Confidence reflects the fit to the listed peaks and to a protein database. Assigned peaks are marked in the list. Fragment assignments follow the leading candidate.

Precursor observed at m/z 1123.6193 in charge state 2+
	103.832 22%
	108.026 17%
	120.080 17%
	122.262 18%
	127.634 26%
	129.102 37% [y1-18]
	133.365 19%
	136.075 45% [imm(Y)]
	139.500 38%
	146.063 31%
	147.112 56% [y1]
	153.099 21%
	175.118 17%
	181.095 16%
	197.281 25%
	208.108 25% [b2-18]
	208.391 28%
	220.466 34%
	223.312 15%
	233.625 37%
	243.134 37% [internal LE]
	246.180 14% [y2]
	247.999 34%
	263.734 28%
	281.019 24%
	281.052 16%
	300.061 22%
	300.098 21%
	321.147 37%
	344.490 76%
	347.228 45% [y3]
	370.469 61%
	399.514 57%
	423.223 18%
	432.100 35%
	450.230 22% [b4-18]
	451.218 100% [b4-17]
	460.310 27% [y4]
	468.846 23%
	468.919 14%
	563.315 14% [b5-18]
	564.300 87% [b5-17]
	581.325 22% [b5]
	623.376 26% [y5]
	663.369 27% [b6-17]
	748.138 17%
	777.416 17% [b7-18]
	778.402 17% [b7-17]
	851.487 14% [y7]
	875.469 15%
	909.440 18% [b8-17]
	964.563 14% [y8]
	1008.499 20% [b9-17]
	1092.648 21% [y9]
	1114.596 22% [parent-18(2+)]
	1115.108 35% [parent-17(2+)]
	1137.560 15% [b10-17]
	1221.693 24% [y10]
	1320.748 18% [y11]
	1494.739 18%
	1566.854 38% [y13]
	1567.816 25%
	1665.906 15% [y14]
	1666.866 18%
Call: QPLELVDMVEKLDLYITVK
Assignment confidence: secure, 99%
Mods: none
Calculated monoisotopic mass: 2245.2280 Da
Mass error: -1.7 ppm
Share of listed intensity explained: 48%
Bond coverage: 12 of 18

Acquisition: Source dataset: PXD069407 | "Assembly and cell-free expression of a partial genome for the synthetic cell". Proteolysis was carried out with trypsin. Which instrument? Q Exactive.